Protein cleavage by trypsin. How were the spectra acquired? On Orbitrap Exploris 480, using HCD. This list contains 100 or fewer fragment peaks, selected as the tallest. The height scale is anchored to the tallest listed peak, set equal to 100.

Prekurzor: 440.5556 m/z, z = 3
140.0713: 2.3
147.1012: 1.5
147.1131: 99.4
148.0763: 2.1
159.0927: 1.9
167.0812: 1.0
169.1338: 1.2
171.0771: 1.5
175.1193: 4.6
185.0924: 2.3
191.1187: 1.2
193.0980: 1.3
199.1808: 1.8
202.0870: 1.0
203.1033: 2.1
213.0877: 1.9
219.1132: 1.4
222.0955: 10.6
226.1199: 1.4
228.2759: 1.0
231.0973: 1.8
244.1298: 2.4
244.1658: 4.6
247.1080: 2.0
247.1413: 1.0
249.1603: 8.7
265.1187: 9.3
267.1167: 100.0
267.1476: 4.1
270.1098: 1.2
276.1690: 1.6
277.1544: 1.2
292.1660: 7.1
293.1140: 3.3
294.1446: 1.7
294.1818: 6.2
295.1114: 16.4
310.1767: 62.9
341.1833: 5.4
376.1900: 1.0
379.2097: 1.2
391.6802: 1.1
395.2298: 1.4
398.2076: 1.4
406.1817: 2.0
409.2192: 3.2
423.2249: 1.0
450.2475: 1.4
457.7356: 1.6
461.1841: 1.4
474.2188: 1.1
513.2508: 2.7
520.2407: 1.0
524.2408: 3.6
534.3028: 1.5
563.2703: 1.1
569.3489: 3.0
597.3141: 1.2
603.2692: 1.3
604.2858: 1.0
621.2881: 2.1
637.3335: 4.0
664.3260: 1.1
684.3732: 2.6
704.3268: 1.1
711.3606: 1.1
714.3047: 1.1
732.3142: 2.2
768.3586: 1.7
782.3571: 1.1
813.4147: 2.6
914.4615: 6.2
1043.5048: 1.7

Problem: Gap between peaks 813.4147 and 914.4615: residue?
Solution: The observed gap, 101.0468, agrees with the residue mass of threonine (T), 101.0477.

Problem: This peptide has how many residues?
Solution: Length: 10 residues.

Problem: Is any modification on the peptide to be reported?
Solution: The answer is no.

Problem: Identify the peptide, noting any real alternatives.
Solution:
- LYETEDKFFK (99%)

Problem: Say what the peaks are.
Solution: 147.1131 y1+, 249.1603 a2+, 276.1690 y2-H2O+, 277.1544 b2+, 294.1818 y2+, 398.2076 y6-H2O++, 457.7356 y7++, 474.2188 TEDK internal, 513.2508 y8-H2O++, 520.2407 EDKF internal, 569.3489 y4+, 684.3732 y5+, 813.4147 y6+, 914.4615 y7+, 1043.5048 y8+

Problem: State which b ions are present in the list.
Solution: b2.